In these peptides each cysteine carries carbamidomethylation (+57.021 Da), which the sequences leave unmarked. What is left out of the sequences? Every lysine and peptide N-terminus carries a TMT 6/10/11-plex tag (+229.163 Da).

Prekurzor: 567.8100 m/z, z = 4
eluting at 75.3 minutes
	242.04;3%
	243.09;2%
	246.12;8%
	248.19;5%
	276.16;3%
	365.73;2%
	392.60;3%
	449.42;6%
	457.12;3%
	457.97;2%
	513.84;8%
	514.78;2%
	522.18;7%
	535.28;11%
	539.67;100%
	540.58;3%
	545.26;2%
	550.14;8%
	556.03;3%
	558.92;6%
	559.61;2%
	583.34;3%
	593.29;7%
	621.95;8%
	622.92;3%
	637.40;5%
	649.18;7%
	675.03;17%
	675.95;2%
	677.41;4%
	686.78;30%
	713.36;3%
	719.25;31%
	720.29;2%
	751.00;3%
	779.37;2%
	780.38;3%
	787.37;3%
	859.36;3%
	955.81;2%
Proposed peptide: IPLSQEEITLQGHAFEAR
Confidence: 0.99
Not ruled out: none close
Molecular formula: C98[13C]4H163N26[15N]O31
Monoisotopic mass: 2267.2113 Da
Mass error: -0.2 ppm
Backbone bonds with an ion: 7 of 17
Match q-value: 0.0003
Observed mass: 2267.211 Da
Annotation:
246.12  y2
522.18  y4
535.28  b3-H2O
593.29  y5
621.95  y11²⁺
686.78  y12²⁺
713.36  y6-NH3
751.00  y13²⁺
787.37  y7

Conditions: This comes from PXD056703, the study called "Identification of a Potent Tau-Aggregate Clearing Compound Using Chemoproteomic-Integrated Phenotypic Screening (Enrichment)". The sample was obtained from Homo sapiens. Experimental condition: strain: SH-SY5Y; material: cell lysate; extract: streptavidin enrichment of probe-labelled proteins. enzyme=trypsin. The mass spectrometer used was Orbitrap Fusion Lumos, with CID as the fragmentation method. Fragment tolerance: 0.5 m/z.